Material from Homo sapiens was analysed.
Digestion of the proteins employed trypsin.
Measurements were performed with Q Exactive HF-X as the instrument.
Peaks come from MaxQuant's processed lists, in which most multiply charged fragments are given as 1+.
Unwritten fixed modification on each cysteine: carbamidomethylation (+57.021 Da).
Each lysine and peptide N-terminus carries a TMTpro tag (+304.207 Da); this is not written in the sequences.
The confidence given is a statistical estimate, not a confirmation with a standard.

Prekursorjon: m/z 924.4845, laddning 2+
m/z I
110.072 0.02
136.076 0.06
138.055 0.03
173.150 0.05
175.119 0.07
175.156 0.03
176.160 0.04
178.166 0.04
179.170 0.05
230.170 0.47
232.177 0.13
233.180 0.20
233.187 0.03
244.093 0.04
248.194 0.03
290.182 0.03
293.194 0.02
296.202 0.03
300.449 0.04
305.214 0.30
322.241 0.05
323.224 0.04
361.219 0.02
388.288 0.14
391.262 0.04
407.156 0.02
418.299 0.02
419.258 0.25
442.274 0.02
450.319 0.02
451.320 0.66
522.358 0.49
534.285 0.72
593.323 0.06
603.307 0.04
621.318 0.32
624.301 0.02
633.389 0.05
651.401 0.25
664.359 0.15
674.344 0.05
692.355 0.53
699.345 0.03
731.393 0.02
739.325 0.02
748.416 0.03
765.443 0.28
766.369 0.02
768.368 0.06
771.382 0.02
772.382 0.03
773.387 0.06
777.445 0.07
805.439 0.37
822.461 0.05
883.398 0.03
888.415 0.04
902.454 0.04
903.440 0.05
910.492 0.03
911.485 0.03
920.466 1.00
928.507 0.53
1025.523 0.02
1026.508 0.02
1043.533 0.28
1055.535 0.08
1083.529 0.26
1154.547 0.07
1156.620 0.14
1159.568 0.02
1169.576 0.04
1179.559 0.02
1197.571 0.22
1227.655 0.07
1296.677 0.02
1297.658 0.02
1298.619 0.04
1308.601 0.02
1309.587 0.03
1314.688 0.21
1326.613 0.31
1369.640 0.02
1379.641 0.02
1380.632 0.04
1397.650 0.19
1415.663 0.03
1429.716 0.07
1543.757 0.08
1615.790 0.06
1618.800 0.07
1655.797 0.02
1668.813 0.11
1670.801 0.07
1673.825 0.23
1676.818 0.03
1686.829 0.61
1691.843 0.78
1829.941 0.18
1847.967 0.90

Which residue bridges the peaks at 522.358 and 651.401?
The separation is 129.043, consistent with glutamate (E) at residue mass 129.043.

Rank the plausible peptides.
NDSALDYNEAK
How sure: 0.99

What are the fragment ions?
136.08	imm(Y)
244.09	internal-NE
305.21	cleaved tag
391.26	a1
407.16	internal-YNE
419.26	b1
451.32	y1
522.36	y2
534.29	b2
593.32	a3
603.31	b3-H2O
621.32	b3
633.39	y3-H2O
651.40	y3
664.36	a4
674.34	b4-H2O
692.36	b4
748.42	y4-NH3
765.44	y4
777.45	a5
805.44	b5
902.45	b6-H2O
903.44	b6-NH3
910.49	y5-H2O
911.49	y5-NH3
920.47	b6
928.51	y5
1025.52	y6-H2O
1026.51	y6-NH3
1043.53	y6
1055.54	a7
1083.53	b7
1156.62	y7
1169.58	a8
1179.56	b8-H2O
1197.57	b8
1227.66	y8
1296.68	y9-H2O
1297.66	y9-NH3
1298.62	a9
1308.60	b9-H2O
1309.59	b9-NH3
1314.69	y9
1326.61	b9
1379.64	b10-H2O
1380.63	b10-NH3
1397.65	b10
1429.72	y10
1847.97	precursor

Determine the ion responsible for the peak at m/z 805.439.
The identity of the m/z 805.439 peak is b5: the first 5 residues (NDSAL), charge 1+.

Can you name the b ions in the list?
b1, b2, b3, b4, b5, b6, b7, b8, b9 and b10.

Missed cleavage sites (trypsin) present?
Zero missed sites.